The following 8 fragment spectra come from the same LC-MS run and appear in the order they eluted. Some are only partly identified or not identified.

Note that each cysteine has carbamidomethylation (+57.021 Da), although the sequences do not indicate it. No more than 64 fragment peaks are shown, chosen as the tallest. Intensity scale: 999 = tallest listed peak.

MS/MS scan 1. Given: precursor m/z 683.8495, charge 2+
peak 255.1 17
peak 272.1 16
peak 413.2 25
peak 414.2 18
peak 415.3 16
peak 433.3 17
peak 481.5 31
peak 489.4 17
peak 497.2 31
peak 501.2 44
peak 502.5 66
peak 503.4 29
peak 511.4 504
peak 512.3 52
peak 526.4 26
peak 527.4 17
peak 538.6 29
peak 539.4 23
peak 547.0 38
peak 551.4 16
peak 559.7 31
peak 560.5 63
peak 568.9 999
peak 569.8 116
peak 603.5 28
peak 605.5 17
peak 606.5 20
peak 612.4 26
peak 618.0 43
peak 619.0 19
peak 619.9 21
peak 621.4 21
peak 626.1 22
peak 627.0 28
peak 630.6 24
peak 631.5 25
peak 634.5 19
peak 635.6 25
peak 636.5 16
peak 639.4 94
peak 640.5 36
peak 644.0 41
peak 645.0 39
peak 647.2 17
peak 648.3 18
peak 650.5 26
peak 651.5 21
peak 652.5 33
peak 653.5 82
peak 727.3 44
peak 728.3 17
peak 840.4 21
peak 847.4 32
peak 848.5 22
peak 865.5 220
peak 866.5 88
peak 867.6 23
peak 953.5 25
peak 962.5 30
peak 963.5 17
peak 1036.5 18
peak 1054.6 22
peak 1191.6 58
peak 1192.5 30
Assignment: NDDRPEIITHR at M+1
Probability correct: 99%
Other candidates: none close
Formula: C56H92N20O20 | Monoisotopic mass: 1364.6797 Da | Intensity explained: 63% | Residues the ladder does not order: N1-D2, P5-E6
Peak labels: 413.2 -> y3, 526.4 -> y4, 639.4 -> y5, 865.5 -> y7, 511.4 -> y8²⁺, 568.9 -> y9²⁺, 501.2 -> b4, 727.3 -> b6, 840.4 -> b7, 953.5 -> b8, 1054.6 -> b9, 1191.6 -> b10, 621.4 -> y5-H2O, 847.4 -> y7-H2O, 1036.5 -> b9-H2O, 640.5 -> y5 13C, 728.3 -> b6 13C, 866.5 -> y7 13C, 1192.5 -> b10 13C

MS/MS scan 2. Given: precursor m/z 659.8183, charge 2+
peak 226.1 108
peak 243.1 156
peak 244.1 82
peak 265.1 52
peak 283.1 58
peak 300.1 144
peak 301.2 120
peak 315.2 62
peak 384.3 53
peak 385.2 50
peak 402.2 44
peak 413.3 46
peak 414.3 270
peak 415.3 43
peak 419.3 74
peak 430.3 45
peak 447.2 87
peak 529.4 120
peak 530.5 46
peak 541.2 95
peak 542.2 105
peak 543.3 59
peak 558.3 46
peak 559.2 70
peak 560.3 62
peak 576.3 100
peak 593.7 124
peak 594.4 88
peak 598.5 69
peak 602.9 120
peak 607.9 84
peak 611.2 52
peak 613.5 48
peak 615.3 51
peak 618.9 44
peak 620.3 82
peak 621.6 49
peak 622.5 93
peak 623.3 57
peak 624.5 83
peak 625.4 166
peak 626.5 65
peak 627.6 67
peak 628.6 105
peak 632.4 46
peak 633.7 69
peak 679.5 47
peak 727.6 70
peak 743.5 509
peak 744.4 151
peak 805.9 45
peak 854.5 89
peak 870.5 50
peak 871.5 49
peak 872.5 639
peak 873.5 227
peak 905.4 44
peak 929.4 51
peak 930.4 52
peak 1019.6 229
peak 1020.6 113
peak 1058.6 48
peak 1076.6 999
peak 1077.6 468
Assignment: NQGFEVN[Deamidated]DLGPK
Probability correct: 95%
Other candidates: none close
Formula: C57H87N15O21 | Monoisotopic mass: 1317.6201 Da | Mass error: +1.5 ppm | Intensity explained: 65% | Residues the ladder does not order: V6-N7, L9-K12
Peak labels: 414.3 -> y4, 529.4 -> y5, 743.5 -> y7, 872.5 -> y8, 1019.6 -> y9, 1076.6 -> y10, 602.9 -> y11²⁺, 243.1 -> b2, 300.1 -> b3, 447.2 -> b4, 576.3 -> b5, 905.4 -> b8, 854.5 -> y8-H2O, 226.1 -> b2-NH3, 283.1 -> b3-NH3, 430.3 -> b4-NH3, 558.3 -> b5-H2O, 559.2 -> b5-NH3, 419.3 -> a4, 415.3 -> y4 13C, 530.5 -> y5 13C, 744.4 -> y7 13C, 873.5 -> y8 13C, 1020.6 -> y9 13C, 1077.6 -> y10 13C

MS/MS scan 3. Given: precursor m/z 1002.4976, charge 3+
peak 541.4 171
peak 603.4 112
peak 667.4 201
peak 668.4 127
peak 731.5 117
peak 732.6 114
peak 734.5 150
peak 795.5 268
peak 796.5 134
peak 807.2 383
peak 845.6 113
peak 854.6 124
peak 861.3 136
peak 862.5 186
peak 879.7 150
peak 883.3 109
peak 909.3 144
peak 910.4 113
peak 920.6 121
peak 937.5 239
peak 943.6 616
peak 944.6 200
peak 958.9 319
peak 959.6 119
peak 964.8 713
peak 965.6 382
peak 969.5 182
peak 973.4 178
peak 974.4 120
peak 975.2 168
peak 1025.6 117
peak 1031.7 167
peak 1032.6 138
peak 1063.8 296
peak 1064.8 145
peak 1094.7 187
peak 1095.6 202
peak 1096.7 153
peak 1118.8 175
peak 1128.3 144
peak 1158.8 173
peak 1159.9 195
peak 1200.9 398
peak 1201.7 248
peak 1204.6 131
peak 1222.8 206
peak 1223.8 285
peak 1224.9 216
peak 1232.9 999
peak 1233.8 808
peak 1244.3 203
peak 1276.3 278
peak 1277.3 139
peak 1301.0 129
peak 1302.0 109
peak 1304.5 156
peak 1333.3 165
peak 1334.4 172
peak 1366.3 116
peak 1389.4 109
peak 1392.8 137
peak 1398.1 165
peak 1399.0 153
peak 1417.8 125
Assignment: LPENSPIQYQQENAGLGASPDKPYM[Oxidation]IK at M+1
Probability correct: 60%
Other candidates: LPENSPIQYQQENAGLGASPDKP[Oxidation]YMIK at M+1 - 15%; LPENSPIQYQQEN[Deamidated]AGLGASPDKPYM[Oxidation]IK - 15%
Peak labels (best match): 667.4 -> y5, 795.5 -> y6, 1094.7 -> y9, 1222.8 -> y11, 1392.8 -> y13, 1063.8 -> y19²⁺, 1232.9 -> y22²⁺, 1276.3 -> y23²⁺, 1333.3 -> y24²⁺, 1398.1 -> y25²⁺, 964.8 -> y26³⁺, 541.4 -> b5, 879.7 -> b8, 807.2 -> b14²⁺, 920.6 -> b17²⁺, 734.5 -> b7-NH3, 862.5 -> b8-NH3, 1025.6 -> b9-NH3, 796.5 -> y6 13C

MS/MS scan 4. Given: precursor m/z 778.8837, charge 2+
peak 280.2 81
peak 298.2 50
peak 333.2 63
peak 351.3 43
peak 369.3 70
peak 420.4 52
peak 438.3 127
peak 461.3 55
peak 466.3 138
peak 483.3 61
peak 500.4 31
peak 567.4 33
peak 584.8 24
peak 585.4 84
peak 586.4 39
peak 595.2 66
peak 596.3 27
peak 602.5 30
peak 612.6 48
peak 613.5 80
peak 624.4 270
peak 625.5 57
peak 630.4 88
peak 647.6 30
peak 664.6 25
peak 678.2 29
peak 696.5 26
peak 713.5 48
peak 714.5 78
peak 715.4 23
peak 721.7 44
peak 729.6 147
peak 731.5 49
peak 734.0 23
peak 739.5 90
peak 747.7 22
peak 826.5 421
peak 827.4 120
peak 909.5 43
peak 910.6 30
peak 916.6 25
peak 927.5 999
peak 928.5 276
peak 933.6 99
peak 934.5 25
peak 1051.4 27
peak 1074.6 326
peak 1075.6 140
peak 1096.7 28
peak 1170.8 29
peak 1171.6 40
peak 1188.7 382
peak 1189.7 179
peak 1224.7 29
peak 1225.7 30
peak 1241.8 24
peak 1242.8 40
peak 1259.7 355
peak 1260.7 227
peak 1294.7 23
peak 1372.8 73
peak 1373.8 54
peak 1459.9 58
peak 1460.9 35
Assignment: PSIANFTSDYQSVK
Probability correct: 99%
Other candidates: none close
Formula: C69H105N17O24 | Monoisotopic mass: 1555.7518 Da | Mass error: +0.6 ppm | Intensity explained: 85% | Residues the ladder does not order: S12-K14
Peak labels: 333.2 -> y3, 461.3 -> y4, 624.4 -> y5, 739.5 -> y6, 826.5 -> y7, 927.5 -> y8, 1074.6 -> y9, 1188.7 -> y10, 1259.7 -> y11, 1372.8 -> y12, 1459.9 -> y13, 298.2 -> b3, 369.3 -> b4, 483.3 -> b5, 630.4 -> b6, 731.5 -> b7, 933.6 -> b9, 1096.7 -> b10, 1224.7 -> b11, 909.5 -> y8-H2O, 1171.6 -> y10-NH3, 1242.8 -> y11-NH3, 280.2 -> b3-H2O, 351.3 -> b4-H2O, 466.3 -> b5-NH3, 613.5 -> b6-NH3, 713.5 -> b7-H2O, 714.5 -> b7-NH3, 916.6 -> b9-NH3, 1294.7 -> b12-NH3, 602.5 -> a6, 625.5 -> y5 13C, 715.4 -> b7-NH3 13C, 827.4 -> y7 13C, 910.6 -> y8-H2O 13C, 928.5 -> y8 13C, 934.5 -> b9 13C, 1075.6 -> y9 13C, 1189.7 -> y10 13C, 1260.7 -> y11 13C, 1373.8 -> y12 13C, 1460.9 -> y13 13C

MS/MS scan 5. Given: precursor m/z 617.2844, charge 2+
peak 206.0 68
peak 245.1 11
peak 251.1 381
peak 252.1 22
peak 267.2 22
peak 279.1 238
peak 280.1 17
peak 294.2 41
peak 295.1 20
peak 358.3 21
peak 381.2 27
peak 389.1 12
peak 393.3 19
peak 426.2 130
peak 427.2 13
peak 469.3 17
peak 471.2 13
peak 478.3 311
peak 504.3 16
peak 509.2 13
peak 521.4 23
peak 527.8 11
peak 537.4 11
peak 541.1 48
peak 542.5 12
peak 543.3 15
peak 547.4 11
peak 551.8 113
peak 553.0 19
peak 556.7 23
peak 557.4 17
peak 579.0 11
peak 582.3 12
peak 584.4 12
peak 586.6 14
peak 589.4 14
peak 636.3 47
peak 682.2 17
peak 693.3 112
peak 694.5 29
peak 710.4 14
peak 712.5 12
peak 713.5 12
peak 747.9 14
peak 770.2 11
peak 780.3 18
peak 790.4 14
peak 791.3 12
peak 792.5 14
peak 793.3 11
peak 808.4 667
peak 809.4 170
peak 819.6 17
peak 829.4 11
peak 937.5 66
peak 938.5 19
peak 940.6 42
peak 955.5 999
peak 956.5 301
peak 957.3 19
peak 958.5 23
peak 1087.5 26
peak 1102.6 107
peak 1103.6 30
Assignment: MFFN[Deamidated]GDQVFK
Probability correct: 99%
Other candidates: none close
Formula: C58H80N12O16S | Monoisotopic mass: 1232.5536 Da | Mass error: +0.5 ppm | Intensity explained: 85% | Residues the ladder does not order: Q7-V8
Peak labels: 294.2 -> y2, 521.4 -> y4, 636.3 -> y5, 693.3 -> y6, 808.4 -> y7, 955.5 -> y8, 478.3 -> y8²⁺, 1102.6 -> y9, 551.8 -> y9²⁺, 279.1 -> b2, 426.2 -> b3, 541.1 -> b4, 940.6 -> b8, 1087.5 -> b9, 937.5 -> y8-H2O, 251.1 -> a2, 427.2 -> b3 13C, 694.5 -> y6 13C, 809.4 -> y7 13C, 956.5 -> y8 13C, 1103.6 -> y9 13C

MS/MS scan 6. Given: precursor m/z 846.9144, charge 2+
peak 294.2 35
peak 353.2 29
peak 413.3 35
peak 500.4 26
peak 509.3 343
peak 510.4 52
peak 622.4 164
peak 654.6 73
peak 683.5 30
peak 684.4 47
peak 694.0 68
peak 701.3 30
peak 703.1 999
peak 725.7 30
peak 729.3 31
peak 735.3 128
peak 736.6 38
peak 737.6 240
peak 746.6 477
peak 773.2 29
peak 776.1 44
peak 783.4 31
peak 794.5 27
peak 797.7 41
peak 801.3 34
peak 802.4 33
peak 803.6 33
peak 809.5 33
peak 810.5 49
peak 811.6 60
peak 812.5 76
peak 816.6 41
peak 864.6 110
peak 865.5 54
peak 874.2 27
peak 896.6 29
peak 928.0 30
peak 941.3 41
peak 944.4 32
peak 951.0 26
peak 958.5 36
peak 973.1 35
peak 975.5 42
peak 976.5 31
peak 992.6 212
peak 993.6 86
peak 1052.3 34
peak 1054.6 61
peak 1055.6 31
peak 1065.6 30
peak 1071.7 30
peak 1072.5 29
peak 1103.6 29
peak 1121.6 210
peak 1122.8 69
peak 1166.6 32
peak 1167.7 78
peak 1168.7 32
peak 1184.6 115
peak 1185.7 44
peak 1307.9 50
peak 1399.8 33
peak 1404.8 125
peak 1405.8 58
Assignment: SNSPWEQEIISQFK
Probability correct: 99%
Other candidates: none close
Formula: C76H113N19O25 | Monoisotopic mass: 1691.8155 Da | Mass error: -0.7 ppm | Intensity explained: 79% | Residues the ladder does not order: S1-N2, P4-W5, S11-Q12, F13-K14
Peak labels: 294.2 -> y2, 509.3 -> y4, 622.4 -> y5, 735.3 -> y6, 864.6 -> y7, 992.6 -> y8, 1121.6 -> y9, 1404.8 -> y11, 703.1 -> y11²⁺, 746.6 -> y12²⁺, 701.3 -> b6, 958.5 -> b8, 1071.7 -> b9, 1184.6 -> b10, 1399.8 -> b12, 975.5 -> y8-NH3, 1103.6 -> y9-H2O, 737.6 -> y12-H2O²⁺, 683.5 -> b6-H2O, 684.4 -> b6-NH3, 812.5 -> b7-NH3, 941.3 -> b8-NH3, 1054.6 -> b9-NH3, 1166.6 -> b10-H2O, 1167.7 -> b10-NH3, 510.4 -> y4 13C, 865.5 -> y7 13C, 976.5 -> y8-NH3 13C, 993.6 -> y8 13C, 1055.6 -> b9-NH3 13C, 1122.8 -> y9 13C, 1168.7 -> b10-NH3 13C, 1185.7 -> b10 13C, 1405.8 -> y11 13C

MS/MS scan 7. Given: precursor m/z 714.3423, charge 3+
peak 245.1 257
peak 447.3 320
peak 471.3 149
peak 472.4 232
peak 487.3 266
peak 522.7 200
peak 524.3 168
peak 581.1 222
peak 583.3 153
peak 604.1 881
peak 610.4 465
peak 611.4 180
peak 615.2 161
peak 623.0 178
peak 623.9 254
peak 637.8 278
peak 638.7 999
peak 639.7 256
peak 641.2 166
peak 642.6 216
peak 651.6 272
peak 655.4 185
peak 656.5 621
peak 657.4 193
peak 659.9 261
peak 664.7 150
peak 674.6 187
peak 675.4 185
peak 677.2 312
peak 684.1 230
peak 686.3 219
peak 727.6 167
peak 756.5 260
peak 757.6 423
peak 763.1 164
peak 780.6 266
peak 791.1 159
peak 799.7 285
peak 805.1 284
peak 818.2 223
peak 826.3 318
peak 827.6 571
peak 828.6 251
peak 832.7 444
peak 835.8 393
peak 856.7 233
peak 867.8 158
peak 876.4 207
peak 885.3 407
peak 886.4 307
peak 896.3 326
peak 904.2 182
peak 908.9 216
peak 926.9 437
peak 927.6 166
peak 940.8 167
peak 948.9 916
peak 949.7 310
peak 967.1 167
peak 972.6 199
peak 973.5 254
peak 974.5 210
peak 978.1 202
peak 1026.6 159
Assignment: GEN[Deamidated]AVAIAIDAAASEFYN[Deamidated]GQK
Probability correct: 55%
Other candidates: GENAVAIAIDAAASEFYN[Deamidated]GQK at M+1 - 10%
The extra dalton could be deamidation or an isotope peak.
Peak labels (best match): 447.3 -> y4, 610.4 -> y5, 973.5 -> y8, 487.3 -> y8²⁺, 651.6 -> y12²⁺, 835.8 -> y16²⁺, 885.3 -> y17²⁺, 978.1 -> y19²⁺, 472.4 -> b5, 656.5 -> b7, 727.6 -> b8, 1026.6 -> b11, 684.1 -> b15-H2O²⁺, 757.6 -> b16-H2O²⁺ or y6, 611.4 -> y5 13C, 657.4 -> b7 13C

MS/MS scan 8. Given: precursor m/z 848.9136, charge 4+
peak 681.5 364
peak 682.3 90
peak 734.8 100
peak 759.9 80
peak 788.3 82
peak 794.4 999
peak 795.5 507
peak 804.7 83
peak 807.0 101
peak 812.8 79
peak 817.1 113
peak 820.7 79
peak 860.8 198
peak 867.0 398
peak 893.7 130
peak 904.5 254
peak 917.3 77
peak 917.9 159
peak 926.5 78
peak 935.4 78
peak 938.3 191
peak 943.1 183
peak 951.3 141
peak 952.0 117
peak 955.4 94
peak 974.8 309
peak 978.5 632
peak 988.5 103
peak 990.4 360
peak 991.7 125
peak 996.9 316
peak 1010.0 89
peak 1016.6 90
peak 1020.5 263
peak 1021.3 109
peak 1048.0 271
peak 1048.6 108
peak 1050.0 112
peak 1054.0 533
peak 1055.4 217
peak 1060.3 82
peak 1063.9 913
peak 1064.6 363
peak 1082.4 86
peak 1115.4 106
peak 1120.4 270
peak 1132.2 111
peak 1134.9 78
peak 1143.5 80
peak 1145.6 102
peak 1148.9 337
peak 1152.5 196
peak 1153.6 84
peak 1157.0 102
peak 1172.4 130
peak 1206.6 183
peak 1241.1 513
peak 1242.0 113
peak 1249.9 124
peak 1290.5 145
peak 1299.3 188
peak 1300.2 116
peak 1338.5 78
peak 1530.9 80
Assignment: SYN[Deamidated]FINPDKPHYEMLEFLGDSVINYAVSK at M+1
Probability correct: 45%
Other candidates: SYNFIN[Deamidated]PDKPHYEMLEFLGDSVINYAVSK at M+1 - 45%
Peak labels (best match): 681.5 -> y6, 794.4 -> y7, 1152.5 -> y11, 1157.0 -> y20²⁺, 990.4 -> b16²⁺, 1063.9 -> b17²⁺, 1120.4 -> b18²⁺, 1148.9 -> b19²⁺, 1206.6 -> b20²⁺, 1249.9 -> b21²⁺, 867.0 -> b22³⁺, 996.9 -> b25³⁺, 935.4 -> b8-NH3, 1241.1 -> b21-H2O²⁺, 893.7 -> y16²⁺ or y8, 682.3 -> y6 13C, 795.5 -> y7 13C, 1153.6 -> y11 13C

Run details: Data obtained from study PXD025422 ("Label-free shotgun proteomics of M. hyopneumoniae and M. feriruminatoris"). Organisms in this study: Mesomycoplasma hyopneumoniae 232 and Mycoplasma feriruminatoris. Sample conditions: strain: 232; material: cells; medium: Hayflick medium without glucose with 0.5% sodium pyruvate; time: 48 h growth. Enzyme used for proteolysis: trypsin. Instrument and fragmentation method: LTQ Orbitrap Velos, CID. Fragments were measured at unit resolution, so match them within 0.5 m/z.